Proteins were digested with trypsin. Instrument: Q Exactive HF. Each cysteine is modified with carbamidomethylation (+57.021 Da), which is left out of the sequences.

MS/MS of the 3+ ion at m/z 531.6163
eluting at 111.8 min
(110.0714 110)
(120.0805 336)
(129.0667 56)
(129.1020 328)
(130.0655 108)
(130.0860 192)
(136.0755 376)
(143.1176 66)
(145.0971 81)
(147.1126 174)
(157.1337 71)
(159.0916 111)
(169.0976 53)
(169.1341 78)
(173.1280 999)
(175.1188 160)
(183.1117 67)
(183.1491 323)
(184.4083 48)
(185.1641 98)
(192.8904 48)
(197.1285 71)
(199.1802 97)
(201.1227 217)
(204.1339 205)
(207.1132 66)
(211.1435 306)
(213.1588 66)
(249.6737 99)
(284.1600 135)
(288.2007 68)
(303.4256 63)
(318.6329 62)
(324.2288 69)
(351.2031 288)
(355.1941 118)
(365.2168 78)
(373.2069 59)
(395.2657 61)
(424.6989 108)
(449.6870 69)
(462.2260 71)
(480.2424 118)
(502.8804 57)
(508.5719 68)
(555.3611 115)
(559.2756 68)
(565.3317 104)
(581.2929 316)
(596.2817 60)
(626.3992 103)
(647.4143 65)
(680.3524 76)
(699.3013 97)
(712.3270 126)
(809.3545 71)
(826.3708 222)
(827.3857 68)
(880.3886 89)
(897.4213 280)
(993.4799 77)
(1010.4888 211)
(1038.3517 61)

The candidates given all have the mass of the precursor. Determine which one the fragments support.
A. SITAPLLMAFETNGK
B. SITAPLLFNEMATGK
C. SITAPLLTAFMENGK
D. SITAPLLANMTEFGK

The answer is D. Ion types: b and y; matched: 6 for A, 6 for B, 6 for C and 11 for D.

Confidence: 0.99
Peaks accounted for:
immonium F 120.0805
y1-18 129.1020
y1-17 130.0860
y1 147.1126
internal AP 169.0976
a2 173.1280
b2-18 183.1117
internal PL-28 183.1491
b2 201.1227
y2 204.1339
internal PL 211.1435
b3-18 284.1600
internal PLL 324.2288
y3 351.2031
b4-18 355.1941
b4 373.2069
internal APLL 395.2657
y4-18 462.2260
y4 480.2424
b6-18 565.3317
y5 581.2929
y6 712.3270
y7-17 809.3545
y7 826.3708
y8-17 880.3886
y8 897.4213
y9-17 993.4799
y9 1010.4888